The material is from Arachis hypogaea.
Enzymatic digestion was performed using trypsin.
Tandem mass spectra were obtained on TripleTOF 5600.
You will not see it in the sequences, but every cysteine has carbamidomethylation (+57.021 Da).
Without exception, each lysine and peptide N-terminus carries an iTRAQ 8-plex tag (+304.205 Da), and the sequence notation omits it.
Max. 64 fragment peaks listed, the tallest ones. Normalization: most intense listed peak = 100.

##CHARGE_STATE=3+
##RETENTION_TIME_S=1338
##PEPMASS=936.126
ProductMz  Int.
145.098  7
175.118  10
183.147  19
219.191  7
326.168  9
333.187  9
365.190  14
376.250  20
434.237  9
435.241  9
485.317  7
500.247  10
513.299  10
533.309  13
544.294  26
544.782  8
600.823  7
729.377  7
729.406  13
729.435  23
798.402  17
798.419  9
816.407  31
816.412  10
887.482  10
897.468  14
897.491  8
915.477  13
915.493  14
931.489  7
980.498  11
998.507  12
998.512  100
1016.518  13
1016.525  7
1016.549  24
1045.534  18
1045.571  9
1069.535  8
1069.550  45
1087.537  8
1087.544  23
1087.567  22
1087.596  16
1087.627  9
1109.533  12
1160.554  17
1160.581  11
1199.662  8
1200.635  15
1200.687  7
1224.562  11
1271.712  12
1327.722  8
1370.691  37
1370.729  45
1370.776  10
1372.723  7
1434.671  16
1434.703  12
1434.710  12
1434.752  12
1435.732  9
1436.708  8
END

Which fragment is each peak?
175.118: y1+ +R | 333.187: y3+ +AS | 434.237: y4+ +T | 533.309: y5+ +V | 1109.533: y10+ | 1224.562: y11+ +D | 1434.703: y13+ +PI | 376.250: b1+ +A | 513.299: b2+ +H | 729.377: b4+ +TD | 365.190: b4++ | 816.412: b5+ +S | 915.477: b6+ +V | 1016.525: b7+ +T | 1087.567: b8+ +A | 544.294: b8++ | 1200.635: b9+ +I | 600.823: b9++ | 1271.712: b10+ +A | 1372.723: b11+ +T | 1160.554: y11-CH4SO+ | 1370.691: y13-CH4SO+ | 798.402: b5-H2O+ | 897.468: b6-H2O+ | 998.512: b7-H2O+ | 1069.550: b8-H2O+ | 998.507: b17-H2O++ | 485.317: a2+ | 887.482: a6+ | 326.168: internal PID

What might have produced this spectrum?
AHTDSVTAIATPIDNSDM[+15.9949]IVTASR
Confidence: 99%
Close rivals: -